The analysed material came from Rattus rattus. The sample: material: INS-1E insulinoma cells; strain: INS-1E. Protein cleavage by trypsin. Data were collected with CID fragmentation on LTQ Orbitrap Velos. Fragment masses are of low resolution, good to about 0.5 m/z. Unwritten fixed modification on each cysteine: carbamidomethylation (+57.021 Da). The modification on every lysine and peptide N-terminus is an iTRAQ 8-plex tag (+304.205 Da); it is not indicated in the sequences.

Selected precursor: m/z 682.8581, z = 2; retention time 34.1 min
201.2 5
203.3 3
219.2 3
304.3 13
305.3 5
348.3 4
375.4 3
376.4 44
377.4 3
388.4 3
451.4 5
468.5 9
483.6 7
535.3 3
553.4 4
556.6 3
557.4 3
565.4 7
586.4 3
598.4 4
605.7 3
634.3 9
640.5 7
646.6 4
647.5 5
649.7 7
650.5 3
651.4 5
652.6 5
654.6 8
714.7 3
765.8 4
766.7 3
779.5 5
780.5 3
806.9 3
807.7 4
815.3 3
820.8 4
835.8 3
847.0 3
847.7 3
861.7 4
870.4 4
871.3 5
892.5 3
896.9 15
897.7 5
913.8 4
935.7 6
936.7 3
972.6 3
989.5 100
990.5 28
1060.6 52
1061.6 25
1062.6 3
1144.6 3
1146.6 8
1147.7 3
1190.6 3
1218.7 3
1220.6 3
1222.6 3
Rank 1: APIQW[+31.9898]EER
Assignment confidence: fairly high
Monoisotopic mass: 1363.7039 Da
Bonds covered: 6 of 7
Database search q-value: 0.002
Protein match: Isocitrate dehydrogenase [NAD] subunit alpha, mitochondrial (Idh3a, Q99NA5)
Order not shown by the fragments: W5-E6
Peak identities: 304.3 -> y2 | 348.3 -> a1 | 376.4 -> b1 | 377.4 -> b1 iso1 | 634.3 -> y4-NH3 | 651.4 -> y4 | 779.5 -> y5 | 892.5 -> y6 | 972.6 -> y7-NH3 | 989.5 -> y7 | 990.5 -> y7 iso1 | 1190.6 -> b7